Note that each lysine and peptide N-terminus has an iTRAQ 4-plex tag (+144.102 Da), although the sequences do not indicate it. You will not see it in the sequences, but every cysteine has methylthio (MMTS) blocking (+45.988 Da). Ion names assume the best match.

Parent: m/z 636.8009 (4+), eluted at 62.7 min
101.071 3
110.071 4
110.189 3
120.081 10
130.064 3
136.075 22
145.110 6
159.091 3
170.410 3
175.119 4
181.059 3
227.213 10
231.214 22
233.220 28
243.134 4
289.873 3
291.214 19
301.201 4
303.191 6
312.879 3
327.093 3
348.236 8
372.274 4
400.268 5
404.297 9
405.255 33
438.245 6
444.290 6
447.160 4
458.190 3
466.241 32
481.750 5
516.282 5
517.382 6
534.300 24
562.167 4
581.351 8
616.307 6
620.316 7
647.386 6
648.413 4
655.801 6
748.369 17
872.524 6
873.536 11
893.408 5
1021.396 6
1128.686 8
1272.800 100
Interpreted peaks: y1 = 291.214; y2 = 348.236; y3 = 405.255; y4 = 534.300; y5 = 647.386; b3 = 466.241; b5 = 620.316; b6 = 748.369; a3 = 438.245; imm(Q) = 101.071; imm(F) = 120.081; imm(Y) = 136.075; tag ion = 145.110
Assignment: SAYPGQITSNM[+15.9949]FCAGYLEGGK (fairly high, 90%)
Chemical formula: C105[13C]6H170N26[15N]2O34S3
Intensity explained: 38%
Backbone bonds with an ion: 8 of 20
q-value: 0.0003
Source protein: Serine protease 1 (PRSS1, P00760)
Protein positions: 173-193
Species: Bos taurus
Observed mass: 2543.174 Da
Order taken from the database: S1-Y3, P4-G5, I7-Y16

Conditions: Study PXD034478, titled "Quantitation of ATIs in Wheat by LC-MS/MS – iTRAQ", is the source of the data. The study covers Triticum aestivum and Triticum turgidum subsp. durum. Sample details: material: wholemeal flour (grain); extract: total extractable protein (50% 1-propanol, Tris-HCl, DTT), tryptic peptides; itraq mix: control cultivar (114, 116) and ATI-silenced line (115, 117). The peptides result from digestion with trypsin. Measured on Q Exactive HF.